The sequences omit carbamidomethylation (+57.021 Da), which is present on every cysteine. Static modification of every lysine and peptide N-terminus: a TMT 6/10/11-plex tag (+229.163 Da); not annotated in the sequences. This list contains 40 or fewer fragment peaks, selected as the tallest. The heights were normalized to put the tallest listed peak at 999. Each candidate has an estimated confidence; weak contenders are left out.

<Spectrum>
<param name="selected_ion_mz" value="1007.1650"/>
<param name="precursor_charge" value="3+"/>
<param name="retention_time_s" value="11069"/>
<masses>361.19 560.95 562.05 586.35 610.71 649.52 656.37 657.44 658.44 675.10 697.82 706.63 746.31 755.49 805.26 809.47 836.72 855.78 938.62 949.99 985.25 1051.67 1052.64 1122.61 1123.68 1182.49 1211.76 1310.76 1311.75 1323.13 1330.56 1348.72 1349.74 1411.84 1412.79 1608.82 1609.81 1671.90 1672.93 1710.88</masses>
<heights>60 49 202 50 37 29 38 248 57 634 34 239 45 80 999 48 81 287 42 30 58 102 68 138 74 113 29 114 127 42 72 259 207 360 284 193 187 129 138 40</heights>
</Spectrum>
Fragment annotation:
805.26  y11^2+
675.10  y9^2+
1411.84  b11
855.78  y12^2+
1412.79  b11 iso1
1348.72  y9
657.44  b4
706.63  b11^2+
1349.74  y9 iso1
562.05  y7^2+
1608.82  y11
1609.81  y11 iso1
1122.61  y7
1672.93  b13 iso1
1671.90  b13
1310.76  b10
1182.49  y18^2+
1051.67  b8
836.72  b13^2+
1123.68  y7 iso1
1052.64  b8 iso1
361.19  b1
985.25  y14^2+
658.44  b4 iso1
586.35  b3
809.47  y4
649.52  y3
1211.76  b9
Top candidate: MPQAPPSLCVTPYPEPSECSWK [very high, 99%]
Modified residues: only the fixed ones; Calculated monoisotopic mass: 3018.4695 Da; Precursor mass error: +1.2 ppm; Intensity explained: 89%; Backbone bonds with an ion: 11 of 21; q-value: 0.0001; From protein: Valine--tRNA ligase (VARS1, P26640); Location: 1079-1100; Precursor neutral mass: 3018.473 Da; Order taken from the database: P2-Q3, P5-L8, P12-Y13, P14-E15, P16-E18, S20-K22

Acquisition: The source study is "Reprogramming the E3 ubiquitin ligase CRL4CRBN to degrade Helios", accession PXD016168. This one is from Homo sapiens. Sample conditions: run type: fraction series; strain: Jurkat; material: cells; health: T-cell acute lymphoblastic leukemia cell line; time: 4 hours; tmt channels: vehicle (DMSO) x3, ALV1 1 µM, ALV2 1 µM; fraction: 19. Proteins were digested with trypsin. Measured on Orbitrap Fusion Lumos (CID). Expect fragment mass errors of up to 0.5 m/z.